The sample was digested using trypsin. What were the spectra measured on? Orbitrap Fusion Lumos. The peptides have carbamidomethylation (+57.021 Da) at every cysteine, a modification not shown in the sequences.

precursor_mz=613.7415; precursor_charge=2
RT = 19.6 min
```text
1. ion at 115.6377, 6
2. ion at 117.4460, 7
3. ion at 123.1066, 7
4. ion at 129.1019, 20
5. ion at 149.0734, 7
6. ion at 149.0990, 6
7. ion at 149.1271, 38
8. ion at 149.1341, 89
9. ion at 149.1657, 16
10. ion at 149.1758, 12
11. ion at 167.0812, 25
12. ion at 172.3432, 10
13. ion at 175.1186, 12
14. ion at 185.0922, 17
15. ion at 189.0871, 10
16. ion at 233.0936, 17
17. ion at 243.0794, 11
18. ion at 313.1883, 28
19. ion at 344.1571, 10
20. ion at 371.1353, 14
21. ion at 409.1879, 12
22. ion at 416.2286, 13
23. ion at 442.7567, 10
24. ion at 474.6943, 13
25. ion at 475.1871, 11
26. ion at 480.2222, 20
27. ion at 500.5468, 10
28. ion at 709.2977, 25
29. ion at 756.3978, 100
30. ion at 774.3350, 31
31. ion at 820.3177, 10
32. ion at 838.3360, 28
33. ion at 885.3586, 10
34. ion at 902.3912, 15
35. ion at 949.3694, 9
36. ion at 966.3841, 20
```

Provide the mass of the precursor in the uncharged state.
The expression (m/z − 1.00728) × 2 evaluates to 1225.468 Da.

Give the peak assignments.
175.1186  y1
233.0936  a2
243.0794  b2-H2O
371.1353  b3-H2O
409.1879  y3
474.6943  y8-H2O(2+)
475.1871  y8-NH3(2+)
480.2222  y4
709.2977  y6
774.3350  y7-CH4SO
820.3177  y7-H2O
838.3360  y7
902.3912  y8-CH4SO
949.3694  y8-NH3
966.3841  y8

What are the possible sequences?
EMQENDASM(ox)R
P(correct): 99%

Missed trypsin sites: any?
None were missed.

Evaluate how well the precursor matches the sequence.
A theoretical m/z of 613.7424 puts the error at -1.5 ppm.

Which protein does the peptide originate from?
Cytochrome b-c1 complex subunit 1, mitochondrial (UQCRC1, P31930), residues 171 to 180.

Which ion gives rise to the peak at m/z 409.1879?
At m/z 409.1879 the ion is y3, which denotes the last 3 residues (SMR), charge 1+.